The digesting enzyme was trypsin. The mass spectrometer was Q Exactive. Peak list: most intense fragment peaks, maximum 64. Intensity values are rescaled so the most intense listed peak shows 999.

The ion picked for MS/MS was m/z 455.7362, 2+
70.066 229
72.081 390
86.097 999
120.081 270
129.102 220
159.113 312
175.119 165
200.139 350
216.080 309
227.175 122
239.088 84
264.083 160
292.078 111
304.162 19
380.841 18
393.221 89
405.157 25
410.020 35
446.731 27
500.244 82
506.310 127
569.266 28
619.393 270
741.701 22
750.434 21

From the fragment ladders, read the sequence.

A precursor at m/z 455.7362 with charge 2+ means a neutral mass of 909.458 Da.

Start at 19.018 (water plus a proton) and follow the y series from the C-terminus:
y1 175.119: +156.101 = R
y3 393.221: +218.102 = tentatively A + F, order unknown
y4 506.310: +113.089 = L/I
y5 619.393: +113.083 = L/I
y6 750.434: +131.041 = M
Delta (MH+ - last y): 160.03 = C(+57.02)

Reading the b ions from the N-terminus, with a proton (1.007) as the start:
b2 292.078: +291.071 = tentatively C(+57.02) + M, order unknown
b3 405.157: +113.079 = L/I

So far the sequence reads C(cam)MLL[218.102]R, with masses in place of the unread parts. Read L as L or I.

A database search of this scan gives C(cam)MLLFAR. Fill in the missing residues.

218.102: FA, 218.106 by calculation
Whole peptide: calculated 909.456 Da, measured 909.458.

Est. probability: 0.99
Ion assignments: y1 = 175.119, y3 = 393.221, y4 = 506.310, y5 = 619.393, y6 = 750.434, b2 = 292.078, b3 = 405.157, a2 = 264.083, prec-H2O^2 = 446.731, int LL = 227.175, Imm-L/I = 86.097, Imm-F = 120.081